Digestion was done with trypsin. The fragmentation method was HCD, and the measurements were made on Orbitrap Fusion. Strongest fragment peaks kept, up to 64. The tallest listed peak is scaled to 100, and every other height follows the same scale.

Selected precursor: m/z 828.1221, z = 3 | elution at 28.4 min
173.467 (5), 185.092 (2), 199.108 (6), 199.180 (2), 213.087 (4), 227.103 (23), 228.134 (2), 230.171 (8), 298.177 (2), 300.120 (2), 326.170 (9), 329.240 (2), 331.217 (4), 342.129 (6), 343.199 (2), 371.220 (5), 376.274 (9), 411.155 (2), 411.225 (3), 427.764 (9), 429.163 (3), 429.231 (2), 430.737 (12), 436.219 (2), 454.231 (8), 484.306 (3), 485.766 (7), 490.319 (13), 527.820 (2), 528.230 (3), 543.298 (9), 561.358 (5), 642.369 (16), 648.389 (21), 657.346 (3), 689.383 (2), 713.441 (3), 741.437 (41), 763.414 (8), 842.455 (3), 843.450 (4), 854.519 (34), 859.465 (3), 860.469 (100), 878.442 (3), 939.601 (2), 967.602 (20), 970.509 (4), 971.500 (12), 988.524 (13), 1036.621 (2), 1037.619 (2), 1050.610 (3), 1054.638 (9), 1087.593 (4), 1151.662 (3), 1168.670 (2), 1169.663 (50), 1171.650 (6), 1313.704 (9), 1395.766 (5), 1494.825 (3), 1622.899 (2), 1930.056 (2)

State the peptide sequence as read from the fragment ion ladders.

In neutral form, the 3+ precursor at m/z 828.1221 has a mass of 2481.344 Da.

y series, C-terminal residue first, counted from water plus a proton (19.018):
y1 376.274: +357.256 = K(+229.16)
y2 490.319: +114.045 = N
y3 561.358: +71.039 = A
y4 648.389: +87.031 = S
y5 763.414: +115.025 = D
y6 860.469: +97.055 = P
y7 988.524: +128.055 = Q
y8 1087.593: +99.069 = V
y10 1313.704: +226.111 = tentatively E + P, order unknown
End of the y ladder to MH+: 1168.65 = an open gap

b ladder as read from the N-terminus, with a proton (1.007) as the base:
b1 331.217: +330.210 = T with the terminal +229.16
b3 543.298: +212.081 = tentatively D + P, order unknown
b4 642.369: +99.071 = V
b5 741.437: +99.068 = V
b6 854.519: +113.082 = L/I
b7 967.602: +113.083 = L/I
b8 1054.638: +87.036 = S
b9 1169.663: +115.025 = D
b11 1395.766: +226.103 = tentatively E + P, order unknown
b12 1494.825: +99.059 = V
b13 1622.899: +128.074 = Q

That gives (+229.16)-T[gap 212.081]VVLLSD[gap 226.103]VQPDSANK(+229.16); these steps do not settle the rest. Leu and Ile weigh the same, so both are written L.

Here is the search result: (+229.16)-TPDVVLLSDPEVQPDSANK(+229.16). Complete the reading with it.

212.081: PD, 212.080 by calculation
226.103: PE, 226.095 by calculation
Peptide mass: 2481.337 Da (calculated).

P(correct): 99%
Peak annotations:
ion	m/z
int(PD-CO)	185.092
int(PE-CO)	199.108
int(PD)	213.087
int(PE)	227.103
int(VQ)	228.134
whole tag	230.171
int(SDP)	300.120
int(PEV)	326.170
b1	331.217
int(DPE)	342.129
y1	376.274
int(PDVV)	411.225
int(SDPE)	429.163
y6++	430.737
int(PEVQ)	454.231
y7-H2O++	485.766
y2	490.319
b3	543.298
y3	561.358
b4	642.369
y4	648.389
y10++	657.346
a5	713.441
b5	741.437
y5	763.414
y6-H2O	842.455
y6-NH3	843.450
b6	854.519
y6	860.469
b7	967.602
y7-H2O	970.509
y7-NH3	971.500
y7	988.524
b8-H2O	1036.621
b8-H2O M+1	1037.619
b8	1054.638
y8	1087.593
b9-H2O	1151.662
b9	1169.663
y10	1313.704
b11	1395.766
b12	1494.825
b13	1622.899